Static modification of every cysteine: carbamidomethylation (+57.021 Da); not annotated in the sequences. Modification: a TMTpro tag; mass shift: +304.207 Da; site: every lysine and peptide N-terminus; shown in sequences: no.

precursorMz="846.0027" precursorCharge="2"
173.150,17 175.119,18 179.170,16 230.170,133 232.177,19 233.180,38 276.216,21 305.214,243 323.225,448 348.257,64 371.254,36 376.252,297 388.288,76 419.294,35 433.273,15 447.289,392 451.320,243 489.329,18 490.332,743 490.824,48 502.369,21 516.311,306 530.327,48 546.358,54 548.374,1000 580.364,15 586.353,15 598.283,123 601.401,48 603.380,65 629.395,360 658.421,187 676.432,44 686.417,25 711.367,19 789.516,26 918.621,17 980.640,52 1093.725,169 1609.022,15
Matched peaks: 451.320 y1 +K; 548.374 y2 +P; 376.252 b1 +A; 447.289 b2 +A; 348.257 a1; 419.294 a2; 305.214 cleaved tag
First choice: AAQPSPSTVPK
P(correct): 0.90
Alternative assignments: nothing close
Chemical formula: C63[13C]14H129N15[15N]4O22 | Calculated mass: 1689.9911 Da | Precursor mass error: -0.1 ppm | Intensity explained: 41% | Bond coverage: 4 of 10 | Source protein: Transcriptional regulator ERG (ERG, P11308) | Location: 272-282 | Species: Homo sapiens | Residues whose order the peaks leave open: Q3-V9

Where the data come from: The specimen is from Homo sapiens. Proteins were digested with trypsin. For these measurements the instrument was Q Exactive HF-X. Processing: isotope clusters collapsed and converted to charge 1; other peaks left as measured.